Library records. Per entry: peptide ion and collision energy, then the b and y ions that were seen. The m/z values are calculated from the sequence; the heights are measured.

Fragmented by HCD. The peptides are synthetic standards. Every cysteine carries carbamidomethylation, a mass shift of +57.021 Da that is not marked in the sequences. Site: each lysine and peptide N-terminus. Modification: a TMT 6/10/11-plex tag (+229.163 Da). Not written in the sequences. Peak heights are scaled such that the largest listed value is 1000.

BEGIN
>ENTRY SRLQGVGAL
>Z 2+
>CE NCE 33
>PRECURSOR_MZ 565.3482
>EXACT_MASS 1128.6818
132.102 (rel. int. 320) (y1)
203.139 (rel. int. 190) (y2)
260.160 (rel. int. 110) (y3)
317.202 (rel. int. 30) (b1)
357.727 (rel. int. 170) (b4++)
359.229 (rel. int. 20) (y4)
386.237 (rel. int. 140) (b5++)
416.250 (rel. int. 20) (y5)
435.772 (rel. int. 300) (b6++)
464.282 (rel. int. 500) (b7++)
473.303 (rel. int. 90) (b2)
499.801 (rel. int. 1000) (b8++)
586.387 (rel. int. 30) (b3)
714.446 (rel. int. 30) (b4)
771.467 (rel. int. 20) (b5)
813.494 (rel. int. 10) (y8)
870.536 (rel. int. 50) (b6)
927.557 (rel. int. 50) (b7)
998.594 (rel. int. 30) (b8)
END

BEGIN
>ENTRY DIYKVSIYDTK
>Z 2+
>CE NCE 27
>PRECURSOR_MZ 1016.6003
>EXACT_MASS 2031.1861
345.197 (rel. int. 130) (b1)
376.276 (rel. int. 90) (y1)
458.281 (rel. int. 110) (b2)
477.323 (rel. int. 1000) (y2)
592.350 (rel. int. 130) (y3)
621.345 (rel. int. 60) (b3)
706.432 (rel. int. 50) (y8++)
755.414 (rel. int. 120) (y4)
778.442 (rel. int. 220) (b9++)
844.505 (rel. int. 670) (y10++)
955.530 (rel. int. 210) (y6)
978.602 (rel. int. 170) (b4)
1054.598 (rel. int. 90) (y7)
1077.671 (rel. int. 200) (b5)
1277.787 (rel. int. 70) (b7)
1440.850 (rel. int. 70) (b8)
1555.877 (rel. int. 320) (b9)
END

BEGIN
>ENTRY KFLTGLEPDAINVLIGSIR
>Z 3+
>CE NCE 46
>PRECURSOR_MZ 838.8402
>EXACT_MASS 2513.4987
175.119 (rel. int. 770) (y1)
288.203 (rel. int. 130) (y2)
294.218 (rel. int. 530) (b1++)
367.752 (rel. int. 720) (b2++)
375.235 (rel. int. 80) (y3)
424.294 (rel. int. 690) (b3++)
432.257 (rel. int. 260) (y4)
474.818 (rel. int. 640) (b4++)
503.328 (rel. int. 1000) (b5++)
545.341 (rel. int. 250) (y5)
559.871 (rel. int. 280) (b6++)
587.428 (rel. int. 640) (b1)
624.392 (rel. int. 450) (b7++)
658.425 (rel. int. 260) (y6)
672.918 (rel. int. 30) (b8++)
730.432 (rel. int. 260) (b9++)
734.497 (rel. int. 300) (b2)
757.493 (rel. int. 160) (y7)
765.950 (rel. int. 40) (b10++)
847.581 (rel. int. 190) (b3)
871.536 (rel. int. 260) (y8)
948.628 (rel. int. 130) (b4)
984.620 (rel. int. 80) (y9)
1005.650 (rel. int. 230) (b5)
1055.657 (rel. int. 250) (y10)
1118.734 (rel. int. 70) (b6)
1170.684 (rel. int. 60) (y11)
1247.776 (rel. int. 60) (b7)
1267.737 (rel. int. 120) (y12)
1459.856 (rel. int. 20) (b9)
END

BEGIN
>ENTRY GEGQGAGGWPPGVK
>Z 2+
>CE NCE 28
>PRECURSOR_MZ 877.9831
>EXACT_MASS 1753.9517
287.192 (rel. int. 30) (b1)
376.276 (rel. int. 290) (y1)
416.234 (rel. int. 100) (b2)
473.256 (rel. int. 40) (b3)
475.344 (rel. int. 40) (y2)
532.366 (rel. int. 70) (y3)
601.314 (rel. int. 90) (b4)
629.418 (rel. int. 190) (y4)
658.336 (rel. int. 50) (b5)
726.471 (rel. int. 1000) (y5)
729.373 (rel. int. 110) (b6)
786.394 (rel. int. 50) (b7)
843.416 (rel. int. 200) (b8)
912.550 (rel. int. 20) (y6)
1026.593 (rel. int. 50) (y8)
1029.495 (rel. int. 480) (b9)
1126.548 (rel. int. 30) (b10)
1154.652 (rel. int. 30) (y10)
1379.691 (rel. int. 30) (b13)
END

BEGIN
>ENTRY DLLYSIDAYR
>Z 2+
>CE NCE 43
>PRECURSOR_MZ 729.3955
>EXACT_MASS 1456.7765
175.119 (rel. int. 690) (y1)
338.182 (rel. int. 100) (y2)
345.197 (rel. int. 770) (b1)
409.219 (rel. int. 1000) (y3)
458.281 (rel. int. 490) (b2)
524.246 (rel. int. 40) (y4)
571.365 (rel. int. 570) (b3)
724.362 (rel. int. 60) (y6)
734.429 (rel. int. 330) (b4)
821.461 (rel. int. 270) (b5)
887.426 (rel. int. 130) (y7)
1000.510 (rel. int. 90) (y8)
1049.572 (rel. int. 160) (b7)
1113.594 (rel. int. 230) (y9)
END

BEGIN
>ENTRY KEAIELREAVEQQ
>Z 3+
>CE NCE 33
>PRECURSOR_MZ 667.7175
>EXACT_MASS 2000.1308
147.076 (rel. int. 711) (y1)
275.135 (rel. int. 118) (y2)
294.218 (rel. int. 145) (b1++)
358.739 (rel. int. 434) (b2++)
394.258 (rel. int. 276) (b3++)
450.800 (rel. int. 224) (b4++)
515.321 (rel. int. 382) (b5++)
571.863 (rel. int. 92) (b6++)
587.428 (rel. int. 53) (b1)
649.913 (rel. int. 79) (b7++)
714.435 (rel. int. 92) (b8++)
749.953 (rel. int. 224) (b9++)
799.488 (rel. int. 382) (b10++)
864.009 (rel. int. 1000) (b11++)
928.038 (rel. int. 645) (b12++)
972.511 (rel. int. 118) (y8)
1101.553 (rel. int. 92) (y9)
1214.638 (rel. int. 53) (y10)
1285.675 (rel. int. 53) (y11)
END

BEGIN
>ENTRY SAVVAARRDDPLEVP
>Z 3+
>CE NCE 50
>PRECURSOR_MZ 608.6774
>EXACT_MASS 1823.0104
116.071 (rel. int. 1000) (y1)
215.139 (rel. int. 84) (y2)
317.202 (rel. int. 189) (b1)
388.239 (rel. int. 663) (b2)
442.779 (rel. int. 63) (b7++)
487.308 (rel. int. 737) (b3)
520.830 (rel. int. 84) (b8++)
578.343 (rel. int. 105) (b9++)
586.376 (rel. int. 368) (b4)
635.857 (rel. int. 147) (b10++)
657.413 (rel. int. 221) (b5)
728.450 (rel. int. 147) (b6)
884.552 (rel. int. 53) (b7)
END

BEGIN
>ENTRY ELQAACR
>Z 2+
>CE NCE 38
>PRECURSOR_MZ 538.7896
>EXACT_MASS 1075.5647
175.119 (rel. int. 1000) (y1)
335.150 (rel. int. 80) (y2)
359.213 (rel. int. 560) (b1)
472.297 (rel. int. 390) (b2)
477.224 (rel. int. 120) (y4)
600.355 (rel. int. 630) (b3)
605.282 (rel. int. 210) (y5)
671.393 (rel. int. 730) (b4)
718.366 (rel. int. 460) (y6)
742.430 (rel. int. 710) (b5)
END

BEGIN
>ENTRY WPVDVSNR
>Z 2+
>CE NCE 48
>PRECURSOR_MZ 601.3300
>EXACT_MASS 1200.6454
175.119 (rel. int. 750) (y1)
289.162 (rel. int. 110) (y2)
376.194 (rel. int. 140) (y3)
416.250 (rel. int. 560) (b1)
475.262 (rel. int. 1000) (y4)
513.302 (rel. int. 40) (b2)
590.289 (rel. int. 80) (y5)
612.371 (rel. int. 80) (b3)
689.358 (rel. int. 60) (y6)
727.398 (rel. int. 440) (b4)
786.410 (rel. int. 330) (y7)
END

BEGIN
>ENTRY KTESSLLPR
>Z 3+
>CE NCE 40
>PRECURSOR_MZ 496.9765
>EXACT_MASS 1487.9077
175.119 (rel. int. 400) (y1)
272.172 (rel. int. 280) (y2)
294.218 (rel. int. 80) (b1++)
344.742 (rel. int. 50) (b2++)
385.256 (rel. int. 70) (y3)
409.263 (rel. int. 190) (b3++)
452.779 (rel. int. 250) (b4++)
496.295 (rel. int. 1000) (b5++)
498.340 (rel. int. 60) (y4)
552.837 (rel. int. 520) (b6++)
585.372 (rel. int. 90) (y5)
609.379 (rel. int. 160) (b7++)
672.404 (rel. int. 250) (y6)
801.446 (rel. int. 90) (y7)
902.494 (rel. int. 210) (y8)
991.582 (rel. int. 100) (b5)
1104.667 (rel. int. 70) (b6)
END

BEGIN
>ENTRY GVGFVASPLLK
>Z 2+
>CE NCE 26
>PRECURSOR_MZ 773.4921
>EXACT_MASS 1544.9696
287.192 (rel. int. 240) (b1)
376.276 (rel. int. 880) (y1)
386.260 (rel. int. 620) (b2)
443.282 (rel. int. 260) (b3)
489.360 (rel. int. 310) (y2)
590.350 (rel. int. 720) (b4)
689.418 (rel. int. 850) (b5)
699.497 (rel. int. 1000) (y4)
760.456 (rel. int. 710) (b6)
786.529 (rel. int. 790) (y5)
847.488 (rel. int. 920) (b7)
857.566 (rel. int. 900) (y6)
956.634 (rel. int. 510) (y7)
1057.624 (rel. int. 400) (b9)
1103.703 (rel. int. 180) (y8)
1160.724 (rel. int. 620) (y9)
1170.708 (rel. int. 530) (b10)
1259.792 (rel. int. 120) (y10)
END